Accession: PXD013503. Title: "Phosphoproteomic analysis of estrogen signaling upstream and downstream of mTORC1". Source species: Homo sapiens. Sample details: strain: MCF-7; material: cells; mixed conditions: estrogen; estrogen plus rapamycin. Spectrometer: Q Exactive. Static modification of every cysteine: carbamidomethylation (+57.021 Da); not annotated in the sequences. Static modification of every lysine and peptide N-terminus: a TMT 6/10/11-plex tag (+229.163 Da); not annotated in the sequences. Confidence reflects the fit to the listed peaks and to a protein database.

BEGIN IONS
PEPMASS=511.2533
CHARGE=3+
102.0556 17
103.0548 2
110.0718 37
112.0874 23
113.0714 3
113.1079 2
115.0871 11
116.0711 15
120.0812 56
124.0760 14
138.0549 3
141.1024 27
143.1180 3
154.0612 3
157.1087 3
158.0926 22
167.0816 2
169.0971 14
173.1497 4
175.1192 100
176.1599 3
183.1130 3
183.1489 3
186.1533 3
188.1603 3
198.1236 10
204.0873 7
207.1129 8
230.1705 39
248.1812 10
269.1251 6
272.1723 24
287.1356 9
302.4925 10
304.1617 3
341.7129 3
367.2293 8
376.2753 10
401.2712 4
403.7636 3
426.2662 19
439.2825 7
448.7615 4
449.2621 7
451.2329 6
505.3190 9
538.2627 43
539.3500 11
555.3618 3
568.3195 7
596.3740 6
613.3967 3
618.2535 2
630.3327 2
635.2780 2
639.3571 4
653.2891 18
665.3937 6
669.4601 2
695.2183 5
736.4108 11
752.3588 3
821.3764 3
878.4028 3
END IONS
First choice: GRLGS(+79.97)VDSFER - very strong
Calculated monoisotopic mass: 1530.7395 Da | Bond coverage: 7 of 10 | Taxon: Homo sapiens | Residues whose order the peaks leave open: G1-G4
Fragment ions: 175.1192 y1+ | 120.0812 imm. F | 538.2627 y4+ | 230.1705 cleaved tag | 112.0874 imm. R-NH3 | 158.0926 y1-NH3+ | 426.2662 b2-NH3+ | 653.2891 y5+ | 102.0556 imm. E | 539.3500 b3-NH3+ | 287.1356 y2-NH3+ | 451.2329 y3+ | 596.3740 b4-NH3+ | 448.7615 b7-H3PO4++ | 304.1617 y2+ | 157.1087 y1-H2O+ | 878.4028 y8-H3PO4+ | 341.7129 b5-H3PO4++ | 752.3588 y6+ | 613.3967 b4+ | 821.3764 y7-H3PO4+ | 630.3327 b10-H3PO4++ | 635.2780 y5-H2O+